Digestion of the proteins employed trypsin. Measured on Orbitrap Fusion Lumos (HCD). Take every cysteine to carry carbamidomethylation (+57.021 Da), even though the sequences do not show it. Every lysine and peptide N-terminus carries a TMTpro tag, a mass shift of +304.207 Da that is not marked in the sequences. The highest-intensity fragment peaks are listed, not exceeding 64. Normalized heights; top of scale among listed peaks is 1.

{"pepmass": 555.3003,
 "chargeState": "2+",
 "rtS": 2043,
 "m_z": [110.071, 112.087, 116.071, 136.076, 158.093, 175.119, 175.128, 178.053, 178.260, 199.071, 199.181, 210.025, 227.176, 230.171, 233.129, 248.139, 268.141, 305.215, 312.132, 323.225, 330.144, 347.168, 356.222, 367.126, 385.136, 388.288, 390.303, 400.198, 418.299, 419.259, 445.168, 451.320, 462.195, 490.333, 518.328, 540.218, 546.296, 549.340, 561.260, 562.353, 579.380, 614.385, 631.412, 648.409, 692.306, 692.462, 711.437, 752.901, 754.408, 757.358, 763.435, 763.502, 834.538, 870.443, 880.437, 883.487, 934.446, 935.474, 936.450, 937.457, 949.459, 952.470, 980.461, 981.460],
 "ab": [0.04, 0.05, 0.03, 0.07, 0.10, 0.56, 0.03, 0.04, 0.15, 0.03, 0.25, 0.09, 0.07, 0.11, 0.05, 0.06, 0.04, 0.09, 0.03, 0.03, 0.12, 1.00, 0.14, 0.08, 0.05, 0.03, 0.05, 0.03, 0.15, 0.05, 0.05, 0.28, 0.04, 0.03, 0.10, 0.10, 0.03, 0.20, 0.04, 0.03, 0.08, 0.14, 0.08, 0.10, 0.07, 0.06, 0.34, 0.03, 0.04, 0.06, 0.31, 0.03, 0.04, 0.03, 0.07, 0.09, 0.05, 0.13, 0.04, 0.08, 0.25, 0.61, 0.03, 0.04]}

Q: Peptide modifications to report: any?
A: None to report.

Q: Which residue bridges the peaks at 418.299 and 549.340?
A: The match is methionine (M): gap 131.041, residue mass 131.040.

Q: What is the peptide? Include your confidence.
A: LMVDGDR, probability 0.98

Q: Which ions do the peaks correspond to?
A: 175.119: y1; 347.168: y3; 462.195: y4; 561.260: y5; 692.306: y6; 418.299: b1; 549.340: b2; 648.409: b3; 763.435: b4; 158.093: y1-NH3; 330.144: y3-NH3; 445.168: y4-NH3; 390.303: a1; 546.296: p-H2O^2; 112.087: R-NH3 immonium; 305.215: intact tag

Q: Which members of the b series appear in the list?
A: b1, b2, b3 and b4.